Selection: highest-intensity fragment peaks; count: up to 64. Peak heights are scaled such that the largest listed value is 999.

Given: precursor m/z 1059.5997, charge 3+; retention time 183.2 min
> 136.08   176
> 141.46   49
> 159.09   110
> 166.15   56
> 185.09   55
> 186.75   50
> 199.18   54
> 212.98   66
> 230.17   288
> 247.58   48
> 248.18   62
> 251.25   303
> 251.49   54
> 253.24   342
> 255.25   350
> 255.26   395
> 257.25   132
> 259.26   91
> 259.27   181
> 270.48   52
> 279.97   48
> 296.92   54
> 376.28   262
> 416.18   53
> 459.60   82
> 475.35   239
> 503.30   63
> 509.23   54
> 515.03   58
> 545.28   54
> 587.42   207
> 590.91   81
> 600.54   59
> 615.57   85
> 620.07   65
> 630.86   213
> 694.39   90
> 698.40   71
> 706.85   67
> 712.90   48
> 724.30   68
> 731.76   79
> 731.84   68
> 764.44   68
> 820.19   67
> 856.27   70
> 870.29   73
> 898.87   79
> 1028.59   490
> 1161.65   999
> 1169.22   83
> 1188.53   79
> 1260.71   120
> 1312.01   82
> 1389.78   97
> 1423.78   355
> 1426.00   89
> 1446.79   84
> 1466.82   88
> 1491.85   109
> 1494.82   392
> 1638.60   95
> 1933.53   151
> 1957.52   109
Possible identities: {"(tmt)-K(tmt)GATETDVYAILLEWPDNNLVK(tmt)": 0.90}
Elemental formula: C137[13C]12H237N30[15N]3O42 | Theoretical neutral mass: 3175.7738 Da | Precursor error: +1.1 ppm | Intensity explained: 44% | Cleavages seen: 8 of 21 | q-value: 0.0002 | Observed mass: 3175.777 Da | Residues whose order the peaks leave open: G2-D7, I11-W15, P16-L20
Fragment ions: 376.28 y(1), 475.35 y(2), 1028.59 y(7), 587.42 b(1), 1161.65 b(7), 1260.71 b(8), 630.86 b(8)^2+, 1423.78 b(9), 1494.82 b(10), 1466.82 a(10), 136.08 imm(Y), 159.09 imm(W), 230.17 tag ion

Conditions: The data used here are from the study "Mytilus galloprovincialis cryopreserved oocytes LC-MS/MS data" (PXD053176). Sample species: Mytilus galloprovincialis. Experimental condition: material: oocytes; multiplexed conditions: seawater control, DMSO 1.5 M, ethylene glycol 1.5 M, each cryoprotectant with flash freezing or monitored slow freezing; fraction: 6. Enzyme used for proteolysis: trypsin. Measurements were performed with LTQ Orbitrap Elite as the instrument.